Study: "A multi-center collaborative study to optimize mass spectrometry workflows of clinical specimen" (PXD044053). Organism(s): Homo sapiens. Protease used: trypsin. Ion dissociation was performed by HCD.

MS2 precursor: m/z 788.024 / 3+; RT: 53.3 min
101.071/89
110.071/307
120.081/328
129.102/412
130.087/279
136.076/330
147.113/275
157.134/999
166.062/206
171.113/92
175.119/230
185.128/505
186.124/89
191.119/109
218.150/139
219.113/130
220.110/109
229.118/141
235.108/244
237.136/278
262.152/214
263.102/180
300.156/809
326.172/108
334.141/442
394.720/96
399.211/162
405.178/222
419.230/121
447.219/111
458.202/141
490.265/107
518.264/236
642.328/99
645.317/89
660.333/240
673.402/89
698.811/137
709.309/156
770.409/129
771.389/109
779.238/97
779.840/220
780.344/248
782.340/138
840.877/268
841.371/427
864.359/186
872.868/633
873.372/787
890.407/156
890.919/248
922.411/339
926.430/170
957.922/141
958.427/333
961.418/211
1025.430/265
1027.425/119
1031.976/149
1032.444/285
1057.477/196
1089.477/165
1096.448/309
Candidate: ALDFAVGEYNK(+58.01)ASNDM(+15.99)YHSR
Assignment confidence: toss-up, 40%
Runners-up: other [toss-up, 60%]
Labelled peaks:
101.071/89 [?]
110.071/307 [imm H]
120.081/328 [imm F]
129.102/412 [?]
130.087/279 [?]
136.076/330 [imm Y]
147.113/275 [?]
157.134/999 [a2]
166.062/206 [?]
171.113/92 [int AV]
175.119/230 [y1]
185.128/505 [b2]
186.124/89 [?]
191.119/109 [int FA-CO]
218.150/139 [?]
219.113/130 [int FA]
220.110/109 [?]
229.118/141 [int LD]
235.108/244 [int DF-CO]
237.136/278 [?]
262.152/214 [y2]
263.102/180 [int DF]
300.156/809 [b3]
326.172/108 [?]
334.141/442 [int DFA]
394.720/96 [?]
399.211/162 [y3]
405.178/222 [?]
419.230/121 [a4]
447.219/111 [b4]
458.202/141 [?]
490.265/107 [a5]
518.264/236 [b5]
642.328/99 [?]
645.317/89 [y5-CH4SO]
660.333/240 [b12-H2O++]
673.402/89 [?]
698.811/137 [y11++]
709.309/156 [y5]
770.409/129 [?]
771.389/109 [?]
779.238/97 [?]
779.840/220 [?]
780.344/248 [y12++]
782.340/138 [p-NH3+++]
840.877/268 [?]
841.371/427 [y14-CH4SO++]
864.359/186 [y14-H2O++]
872.868/633 [?]
873.372/787 [y14++]
890.407/156 [?]
890.919/248 [?]
922.411/339 [?]
926.430/170 [?]
957.922/141 [?]
958.427/333 [y16++]
961.418/211 [y8-CH4SO]
1025.430/265 [y8]
1027.425/119 [?]
1031.976/149 [y17++]
1032.444/285 [?]
1057.477/196 [y18-CH4SO++]
1089.477/165 [y18++]
1096.448/309 [y9]